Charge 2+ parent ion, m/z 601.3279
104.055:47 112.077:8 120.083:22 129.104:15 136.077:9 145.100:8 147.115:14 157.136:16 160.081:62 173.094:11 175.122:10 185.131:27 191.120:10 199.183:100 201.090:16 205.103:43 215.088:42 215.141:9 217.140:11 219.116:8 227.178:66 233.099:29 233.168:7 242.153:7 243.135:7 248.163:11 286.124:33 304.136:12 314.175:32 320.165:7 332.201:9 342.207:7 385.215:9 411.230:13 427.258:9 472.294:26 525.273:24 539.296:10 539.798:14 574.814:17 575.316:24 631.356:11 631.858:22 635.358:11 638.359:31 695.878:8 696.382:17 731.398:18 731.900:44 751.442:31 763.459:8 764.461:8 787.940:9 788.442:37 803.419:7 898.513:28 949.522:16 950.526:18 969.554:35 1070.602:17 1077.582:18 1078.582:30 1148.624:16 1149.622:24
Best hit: MTAFLLNYTK
P(correct): 99%
Modified residues: none
Molecular formula: C56H88N12O15S
Monoisotopic mass: 1200.6213 Da
Intensity explained: 36%
Backbone bonds with an ion: 9 of 9
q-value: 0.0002
Residues the ladder does not order: none
Peak identities: [(104.055, "Imm-M"), (205.103, "a2"), (215.088, "b2-H2O"), (969.554, "y8"), (286.124, "b3-H2O"), (638.359, "y5"), (751.442, "y6"), (233.099, "b2"), (898.513, "y7"), (525.273, "y4"), (120.083, "Imm-F"), (1070.602, "y9"), (129.104, "y1-H2O"), (147.115, "y1"), (411.230, "y3"), (304.136, "b3"), (248.163, "y2"), (332.201, "int(AFL)"), (136.077, "Imm-Y"), (320.165, "int(TAF)")]
Further peaks fit a co-eluting peptide: ILIAEIAGAGEKYPLSR (3+, m/z 601.02): y1 175.122, b2 227.178, y4 472.294, y5 635.358, y6 763.459, y8 949.522, y10 1077.582, y11 1148.624

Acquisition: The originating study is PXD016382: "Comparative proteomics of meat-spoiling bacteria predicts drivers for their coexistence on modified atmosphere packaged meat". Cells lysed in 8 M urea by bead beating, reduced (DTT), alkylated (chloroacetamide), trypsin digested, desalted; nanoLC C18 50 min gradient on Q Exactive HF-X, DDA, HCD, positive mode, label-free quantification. Experimental condition: material: bacterial cells; medium: meat simulation medium; time: exponential growth phase. The digest was prepared with trypsin. Instrument = Q Exactive HF-X; fragmentation = HCD.